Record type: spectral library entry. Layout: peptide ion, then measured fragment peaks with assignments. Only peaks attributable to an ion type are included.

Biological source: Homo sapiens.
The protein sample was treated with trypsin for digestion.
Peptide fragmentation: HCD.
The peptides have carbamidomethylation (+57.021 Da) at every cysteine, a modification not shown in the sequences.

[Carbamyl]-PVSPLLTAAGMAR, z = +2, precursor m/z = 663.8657
(104.053,2%)[Imm-M] (113.071,23%)[a1]
(141.066,65%)[b1] (157.097,7%)[internal SP-CO]
(175.119,7%)[y1] (183.149,12%)[internal PL-CO]
(185.092,3%)[internal SP] (197.128,3%)[internal LT-H2O]
(211.144,13%)[internal PL] (212.139,30%)[a2]
(215.139,2%)[internal LT] (240.134,70%)[b2]
(246.156,4%)[y2] (280.166,2%)[internal SPL-H2O]
(284.159,4%)[internal VSP] (298.176,7%)[internal SPL]
(299.171,7%)[a3] (309.156,11%)[b3-H2O]
(324.228,6%)[internal PLL] (327.167,20%)[b3]
(406.208,5%)[b4-H2O] (411.259,2%)[internal SPLL]
(424.218,3%)[b4] (425.274,2%)[internal PLLT]
(434.218,10%)[y4] (491.777,3%)[y10-H2O++]
(500.784,8%)[y10++] (505.255,11%)[y5]
(535.294,2%)[y11-H2O++] (537.304,6%)[b5]
(544.297,3%)[y11++] (576.293,17%)[y6]
(677.339,42%)[y7] (790.423,29%)[y8]
(903.510,13%)[y9] (982.549,2%)[y10-H2O]
(983.538,2%)[y10-NH3] (1000.560,100%)[y10]
(1087.593,37%)[y11] (1186.667,5%)[y12]
Confidence: 99%

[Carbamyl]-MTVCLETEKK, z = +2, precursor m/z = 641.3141
(102.055,9%)[Imm-E] (104.053,36%)[Imm-M]
(129.102,100%)[y1-H2O] (130.086,16%)[y1-NH3]
(133.043,14%)[Imm-C(cam)] (147.059,27%)[a1]
(147.113,24%)[y1] (175.053,44%)[b1]
(258.090,38%)[b2-H2O] (275.207,19%)[y2]
(276.100,30%)[b2] (309.156,4%)[y5-NH3++]
(357.161,9%)[b3-H2O] (375.168,7%)[b3]
(403.165,11%)[internal CLE] (454.230,10%)[y7++]
(505.298,16%)[y4] (616.329,4%)[y5-H2O]
(634.344,15%)[y5] (747.425,19%)[y6]
(907.453,41%)[y7] (1006.527,16%)[y8]
(1107.584,13%)[y9]
Confidence: 99%